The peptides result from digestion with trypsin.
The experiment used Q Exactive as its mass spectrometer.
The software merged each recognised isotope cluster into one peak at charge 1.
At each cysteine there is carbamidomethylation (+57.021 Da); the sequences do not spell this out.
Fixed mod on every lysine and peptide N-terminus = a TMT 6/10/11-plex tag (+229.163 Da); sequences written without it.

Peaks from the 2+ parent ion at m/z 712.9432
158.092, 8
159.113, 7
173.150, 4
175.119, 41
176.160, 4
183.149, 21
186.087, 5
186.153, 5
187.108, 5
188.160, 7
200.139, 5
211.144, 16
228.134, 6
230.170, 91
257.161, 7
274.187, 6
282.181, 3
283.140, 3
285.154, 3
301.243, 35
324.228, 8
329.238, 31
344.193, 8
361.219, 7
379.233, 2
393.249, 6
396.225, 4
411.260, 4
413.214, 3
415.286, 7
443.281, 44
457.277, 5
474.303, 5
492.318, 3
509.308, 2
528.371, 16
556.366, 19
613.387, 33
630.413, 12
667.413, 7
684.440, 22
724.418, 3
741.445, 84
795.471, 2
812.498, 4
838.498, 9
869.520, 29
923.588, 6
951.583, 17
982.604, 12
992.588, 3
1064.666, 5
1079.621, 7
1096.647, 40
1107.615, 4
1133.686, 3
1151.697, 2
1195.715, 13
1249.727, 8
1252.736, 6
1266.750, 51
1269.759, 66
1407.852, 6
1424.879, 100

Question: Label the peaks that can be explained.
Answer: 1424.879 (precursor); 230.170 (cleaved tag); 741.445 (b5); 443.281 (b2); 175.119 (y1); 1096.647 (y10); 301.243 (a1); 613.387 (b4); 329.238 (b1); 869.520 (y8); 684.440 (y6); 183.149 (int PI-CO); 556.366 (b3); 951.583 (b7); 211.144 (int PI); 528.371 (a3); 982.604 (y9); 838.498 (b6); 324.228 (int PII); 158.092 (y1-NH3); 344.193 (y3-NH3); 667.413 (y6-NH3); 1079.621 (y10-NH3); 361.219 (y3); 159.113 (int SV-CO); 257.161 (y2-NH3); 415.286 (a2); 228.134 (int NI); 923.588 (a7); 274.187 (y2); 474.303 (y4); 187.108 (int SV); 186.087 (int GQ); 1064.666 (b8); 200.139 (int NI-CO); 457.277 (y4-NH3); 411.260 (int PIIS); 812.498 (y7); 396.225 (int IGQP); 285.154 (int NIG); 413.214 (int NIGQ); 724.418 (b5-NH3); 283.140 (int GQP); 1133.686 (b9-H2O); 1151.697 (b9); 795.471 (y7-NH3)

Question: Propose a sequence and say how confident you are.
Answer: VNIGQPIISVR
Confidence: near certain, 99%
Runners-up: none close

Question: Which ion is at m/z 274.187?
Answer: The peak at m/z 274.187 comes from y2, that is, the last 2 residues (VR), charge 1+.

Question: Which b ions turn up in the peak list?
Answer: b1, b2, b3, b4, b5, b6, b7, b8 and b9.